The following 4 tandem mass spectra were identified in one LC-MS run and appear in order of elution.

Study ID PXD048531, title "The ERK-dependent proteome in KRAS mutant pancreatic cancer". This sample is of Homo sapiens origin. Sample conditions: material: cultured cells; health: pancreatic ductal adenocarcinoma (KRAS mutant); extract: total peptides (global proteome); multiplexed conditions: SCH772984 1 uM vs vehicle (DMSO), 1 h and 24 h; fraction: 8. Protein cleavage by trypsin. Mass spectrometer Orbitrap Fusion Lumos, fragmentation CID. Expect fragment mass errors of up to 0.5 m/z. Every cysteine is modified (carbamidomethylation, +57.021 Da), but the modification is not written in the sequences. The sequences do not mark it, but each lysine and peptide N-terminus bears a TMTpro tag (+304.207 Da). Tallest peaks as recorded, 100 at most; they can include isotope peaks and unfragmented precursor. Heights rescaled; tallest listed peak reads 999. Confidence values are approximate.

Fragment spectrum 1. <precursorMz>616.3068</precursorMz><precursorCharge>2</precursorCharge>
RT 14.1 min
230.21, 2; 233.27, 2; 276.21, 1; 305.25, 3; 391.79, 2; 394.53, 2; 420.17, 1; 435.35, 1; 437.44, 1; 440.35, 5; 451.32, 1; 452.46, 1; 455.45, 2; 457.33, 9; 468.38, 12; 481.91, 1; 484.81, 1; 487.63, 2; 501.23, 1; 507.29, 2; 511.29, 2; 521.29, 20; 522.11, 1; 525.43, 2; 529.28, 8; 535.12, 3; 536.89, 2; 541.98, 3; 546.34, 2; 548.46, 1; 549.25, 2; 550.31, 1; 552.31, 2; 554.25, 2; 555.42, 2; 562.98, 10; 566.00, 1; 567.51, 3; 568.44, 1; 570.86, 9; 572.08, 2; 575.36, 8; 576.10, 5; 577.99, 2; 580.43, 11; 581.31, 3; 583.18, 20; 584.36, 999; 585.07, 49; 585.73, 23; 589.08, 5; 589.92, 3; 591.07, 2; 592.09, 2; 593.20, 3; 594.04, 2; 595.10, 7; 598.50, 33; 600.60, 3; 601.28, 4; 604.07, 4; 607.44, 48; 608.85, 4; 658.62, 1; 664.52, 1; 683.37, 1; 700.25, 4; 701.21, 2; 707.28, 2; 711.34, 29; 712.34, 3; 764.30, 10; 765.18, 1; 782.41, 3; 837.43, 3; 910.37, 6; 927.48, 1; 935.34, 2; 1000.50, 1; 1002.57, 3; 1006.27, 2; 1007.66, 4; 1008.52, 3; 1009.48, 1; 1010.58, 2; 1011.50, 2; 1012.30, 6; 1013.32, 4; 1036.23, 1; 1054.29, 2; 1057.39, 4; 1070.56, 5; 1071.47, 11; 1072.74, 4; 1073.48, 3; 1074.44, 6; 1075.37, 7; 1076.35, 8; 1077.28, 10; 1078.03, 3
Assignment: YGGEAQM(ox)R, 90%
Precursor error: +0.2 ppm
Fragment ions:
521.29 y4
711.34 b4
607.44 p-H2O^2
522.11 y4+i
712.34 b4+i

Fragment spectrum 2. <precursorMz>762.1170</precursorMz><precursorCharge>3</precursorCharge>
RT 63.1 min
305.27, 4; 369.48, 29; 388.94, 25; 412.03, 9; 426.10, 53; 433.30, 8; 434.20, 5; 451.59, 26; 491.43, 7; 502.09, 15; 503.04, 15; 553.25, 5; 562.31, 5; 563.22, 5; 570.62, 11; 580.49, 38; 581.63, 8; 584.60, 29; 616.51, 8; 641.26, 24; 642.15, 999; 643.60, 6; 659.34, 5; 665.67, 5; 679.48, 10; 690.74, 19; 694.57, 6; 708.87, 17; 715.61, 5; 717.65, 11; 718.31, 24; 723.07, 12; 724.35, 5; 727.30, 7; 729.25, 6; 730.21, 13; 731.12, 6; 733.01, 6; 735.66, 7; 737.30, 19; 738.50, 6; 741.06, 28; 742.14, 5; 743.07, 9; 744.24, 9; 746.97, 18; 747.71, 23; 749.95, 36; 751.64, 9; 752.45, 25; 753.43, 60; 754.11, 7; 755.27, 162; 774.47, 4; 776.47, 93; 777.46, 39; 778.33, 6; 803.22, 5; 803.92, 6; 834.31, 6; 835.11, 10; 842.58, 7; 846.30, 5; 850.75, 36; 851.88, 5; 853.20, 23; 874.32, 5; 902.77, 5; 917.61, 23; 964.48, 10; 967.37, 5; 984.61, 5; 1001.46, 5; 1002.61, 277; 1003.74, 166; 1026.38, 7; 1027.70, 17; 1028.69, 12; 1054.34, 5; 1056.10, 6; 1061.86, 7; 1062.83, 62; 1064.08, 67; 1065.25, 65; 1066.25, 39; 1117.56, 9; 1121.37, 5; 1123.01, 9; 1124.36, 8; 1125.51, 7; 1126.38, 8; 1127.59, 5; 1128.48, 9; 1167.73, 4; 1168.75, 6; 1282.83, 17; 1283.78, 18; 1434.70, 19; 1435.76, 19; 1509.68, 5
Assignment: KIPGYDPEPVEK, 99%
Precursor error: -0.2 ppm
Fragment ions:
451.59 y1
580.49 y2
776.47 y4
388.94 y4^2
1002.61 y6
641.26 y8^2
718.31 y10^2
369.48 b1^2
850.75 b2
426.10 b2^2
584.60 b5^2
642.15 b6^2
755.27 b8^2
853.20 b10^2
917.61 b11^2
581.63 y2+i
777.46 y4+i
851.88 b2+i
1003.74 y6+i

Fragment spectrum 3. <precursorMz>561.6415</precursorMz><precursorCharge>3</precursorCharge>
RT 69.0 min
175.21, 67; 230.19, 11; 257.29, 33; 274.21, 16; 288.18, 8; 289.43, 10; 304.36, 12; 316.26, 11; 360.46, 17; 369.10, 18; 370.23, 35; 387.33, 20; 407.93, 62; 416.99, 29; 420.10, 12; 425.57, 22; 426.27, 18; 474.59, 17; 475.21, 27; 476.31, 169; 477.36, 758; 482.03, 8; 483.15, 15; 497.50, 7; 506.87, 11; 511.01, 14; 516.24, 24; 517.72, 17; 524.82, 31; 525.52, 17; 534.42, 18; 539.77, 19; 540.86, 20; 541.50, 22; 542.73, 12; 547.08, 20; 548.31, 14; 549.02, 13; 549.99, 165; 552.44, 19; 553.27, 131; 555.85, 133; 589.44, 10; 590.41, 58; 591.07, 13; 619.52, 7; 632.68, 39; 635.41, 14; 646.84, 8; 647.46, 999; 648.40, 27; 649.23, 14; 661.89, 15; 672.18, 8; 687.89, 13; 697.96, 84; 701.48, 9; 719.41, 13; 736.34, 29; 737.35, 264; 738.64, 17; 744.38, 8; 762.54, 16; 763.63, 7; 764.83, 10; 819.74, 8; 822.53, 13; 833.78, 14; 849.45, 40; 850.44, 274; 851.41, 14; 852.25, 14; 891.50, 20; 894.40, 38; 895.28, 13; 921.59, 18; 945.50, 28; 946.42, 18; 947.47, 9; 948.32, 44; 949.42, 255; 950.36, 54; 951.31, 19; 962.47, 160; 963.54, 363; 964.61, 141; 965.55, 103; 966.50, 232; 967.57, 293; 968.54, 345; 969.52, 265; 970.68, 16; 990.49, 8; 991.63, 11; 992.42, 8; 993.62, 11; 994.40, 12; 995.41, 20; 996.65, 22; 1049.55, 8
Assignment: TIISLDTSQMNR, 90%
Precursor error: +2.0 ppm
Fragment ions:
175.21 y1
736.34 y6
697.96 b10^2
555.85 p-H2O^3

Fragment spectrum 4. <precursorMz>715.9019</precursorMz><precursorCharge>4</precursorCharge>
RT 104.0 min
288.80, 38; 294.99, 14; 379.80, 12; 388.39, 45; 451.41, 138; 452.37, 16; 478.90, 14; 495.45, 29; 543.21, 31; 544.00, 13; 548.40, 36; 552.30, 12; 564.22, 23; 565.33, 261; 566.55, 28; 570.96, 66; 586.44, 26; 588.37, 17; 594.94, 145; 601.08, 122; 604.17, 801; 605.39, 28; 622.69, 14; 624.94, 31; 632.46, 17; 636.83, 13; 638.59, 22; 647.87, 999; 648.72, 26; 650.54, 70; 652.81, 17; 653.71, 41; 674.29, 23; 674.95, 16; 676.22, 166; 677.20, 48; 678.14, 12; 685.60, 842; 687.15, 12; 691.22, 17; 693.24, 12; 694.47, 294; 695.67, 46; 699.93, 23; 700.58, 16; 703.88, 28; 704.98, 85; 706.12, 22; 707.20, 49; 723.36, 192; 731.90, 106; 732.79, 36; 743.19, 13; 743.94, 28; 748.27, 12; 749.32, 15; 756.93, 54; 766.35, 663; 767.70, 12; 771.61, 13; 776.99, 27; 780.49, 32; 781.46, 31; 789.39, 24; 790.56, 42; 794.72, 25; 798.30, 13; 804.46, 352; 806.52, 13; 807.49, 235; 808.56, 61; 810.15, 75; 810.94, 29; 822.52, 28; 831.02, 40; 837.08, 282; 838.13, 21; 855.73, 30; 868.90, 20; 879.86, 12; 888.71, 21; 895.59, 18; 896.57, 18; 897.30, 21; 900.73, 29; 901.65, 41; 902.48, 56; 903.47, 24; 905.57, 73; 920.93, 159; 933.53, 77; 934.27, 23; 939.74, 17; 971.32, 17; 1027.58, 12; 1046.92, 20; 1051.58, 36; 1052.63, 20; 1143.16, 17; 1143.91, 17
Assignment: RDPVALEDVYPIHMILENK, 99%
Precursor error: -1.0 ppm
Fragment ions:
451.41 y1
565.33 y2
694.47 y3
807.49 y4
1051.58 y6
594.94 y7^2
699.93 y9^2
831.02 y11^2
888.71 y12^2
601.08 b8^2
650.54 b9^2
731.90 b10^2
780.49 b11^2
837.08 b12^2
905.57 b13^2
604.17 b13^3
647.87 b14^3
685.60 b15^3
766.35 b17^3
804.46 b18^3
790.56 y4-NH3
452.37 y1+i
695.67 y3+i
808.56 y4+i
1052.63 y6+i